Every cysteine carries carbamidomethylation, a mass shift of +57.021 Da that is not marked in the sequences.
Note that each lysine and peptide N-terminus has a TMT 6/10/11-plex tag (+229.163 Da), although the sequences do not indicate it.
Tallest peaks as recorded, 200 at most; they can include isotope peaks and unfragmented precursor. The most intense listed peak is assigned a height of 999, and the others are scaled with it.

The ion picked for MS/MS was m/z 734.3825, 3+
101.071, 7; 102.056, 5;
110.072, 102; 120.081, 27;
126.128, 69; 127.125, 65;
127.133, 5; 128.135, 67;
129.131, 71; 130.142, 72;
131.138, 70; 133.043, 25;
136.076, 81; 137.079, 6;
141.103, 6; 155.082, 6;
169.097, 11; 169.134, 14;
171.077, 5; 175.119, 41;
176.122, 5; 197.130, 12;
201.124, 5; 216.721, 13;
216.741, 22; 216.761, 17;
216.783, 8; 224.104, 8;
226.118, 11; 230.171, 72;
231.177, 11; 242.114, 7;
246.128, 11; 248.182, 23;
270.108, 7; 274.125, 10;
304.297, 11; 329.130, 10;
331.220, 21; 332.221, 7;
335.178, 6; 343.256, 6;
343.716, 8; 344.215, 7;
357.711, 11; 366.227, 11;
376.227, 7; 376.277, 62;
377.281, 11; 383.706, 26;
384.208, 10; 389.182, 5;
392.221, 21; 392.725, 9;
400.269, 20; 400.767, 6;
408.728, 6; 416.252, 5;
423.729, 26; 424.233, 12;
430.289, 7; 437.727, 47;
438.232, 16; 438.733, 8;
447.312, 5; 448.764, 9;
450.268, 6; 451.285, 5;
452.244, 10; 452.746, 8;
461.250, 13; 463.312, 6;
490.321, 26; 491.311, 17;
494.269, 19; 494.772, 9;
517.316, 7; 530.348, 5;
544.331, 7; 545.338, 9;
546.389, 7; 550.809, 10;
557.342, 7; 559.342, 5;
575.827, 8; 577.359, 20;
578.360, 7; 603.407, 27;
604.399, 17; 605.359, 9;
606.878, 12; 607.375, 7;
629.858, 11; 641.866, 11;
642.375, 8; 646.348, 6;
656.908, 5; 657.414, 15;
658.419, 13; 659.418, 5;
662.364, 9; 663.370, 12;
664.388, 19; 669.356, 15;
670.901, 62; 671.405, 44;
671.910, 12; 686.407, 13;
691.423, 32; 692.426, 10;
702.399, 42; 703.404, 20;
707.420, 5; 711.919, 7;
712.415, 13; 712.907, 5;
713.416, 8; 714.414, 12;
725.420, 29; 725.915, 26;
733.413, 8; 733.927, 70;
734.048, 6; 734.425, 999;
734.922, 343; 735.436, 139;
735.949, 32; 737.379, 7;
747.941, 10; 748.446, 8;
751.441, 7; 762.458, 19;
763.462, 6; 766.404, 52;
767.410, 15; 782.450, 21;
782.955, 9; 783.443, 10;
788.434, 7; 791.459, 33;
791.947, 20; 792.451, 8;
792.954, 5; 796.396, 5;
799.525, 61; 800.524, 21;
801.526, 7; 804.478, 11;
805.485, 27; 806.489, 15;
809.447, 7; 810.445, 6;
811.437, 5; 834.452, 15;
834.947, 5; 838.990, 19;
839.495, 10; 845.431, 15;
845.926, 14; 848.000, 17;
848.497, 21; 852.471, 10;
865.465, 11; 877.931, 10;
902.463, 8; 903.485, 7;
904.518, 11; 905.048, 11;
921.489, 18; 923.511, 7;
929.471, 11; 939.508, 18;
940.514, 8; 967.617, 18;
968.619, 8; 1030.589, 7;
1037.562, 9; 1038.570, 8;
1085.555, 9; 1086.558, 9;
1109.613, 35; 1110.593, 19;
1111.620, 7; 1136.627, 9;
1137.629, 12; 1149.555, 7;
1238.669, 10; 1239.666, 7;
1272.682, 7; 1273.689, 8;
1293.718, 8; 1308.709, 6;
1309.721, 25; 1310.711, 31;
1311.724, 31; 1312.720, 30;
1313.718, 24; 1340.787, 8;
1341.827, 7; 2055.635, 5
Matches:
1) LSSFSTSLGYYPPIM[Oxidation]HR | very strong, 98%
Modifications: oxidation on M15
Elemental formula: C98[13C]4H154N23[15N]O28S
Calculated mass: 2200.1190 Da
Precursor error: +3.0 ppm
Bonds covered: 12 of 16
Observed mass: 2200.126 Da
What each peak is: 110.072 immonium H | 120.081 immonium F | 126.128 tag reporter | 127.125 tag reporter | 127.133 tag reporter | 128.135 tag reporter | 129.131 tag reporter | 130.142 tag reporter | 131.138 tag reporter | 136.076 immonium Y | 137.079 immonium Y iso1 | 175.119 y1 | 176.122 y1 iso1 | 230.171 tag ion | 231.177 tag ion iso1 | 335.178 y5++ | 343.256 b1 | 383.706 y6++ | 384.208 y6++ iso1 | 430.289 b2 | 517.316 b3 | 605.359 y5-CH4SO | 664.388 b4 | 669.356 y5 | 766.404 y6 | 767.410 y6 iso1 | 834.452 b6-H2O | 852.471 b6 | 877.931 y15-NH3++ | 921.489 b7-H2O | 929.471 y7 | 939.508 b7 | 940.514 b7 iso1 | 1085.555 y9-CH4SO | 1086.558 y9-CH4SO iso1 | 1109.613 b9 | 1149.555 y9 | 1272.682 b10 | 1273.689 b10 iso1

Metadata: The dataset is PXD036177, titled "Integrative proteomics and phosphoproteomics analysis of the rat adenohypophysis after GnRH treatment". Biological source: Rattus norvegicus. Conditions of this sample: material: adenohypophysis; multiplexed conditions: negative control and GnRH (gonadorelin) treated. Cleaved with trypsin. Instrument used: Q Exactive HF. Fragmentation used: HCD.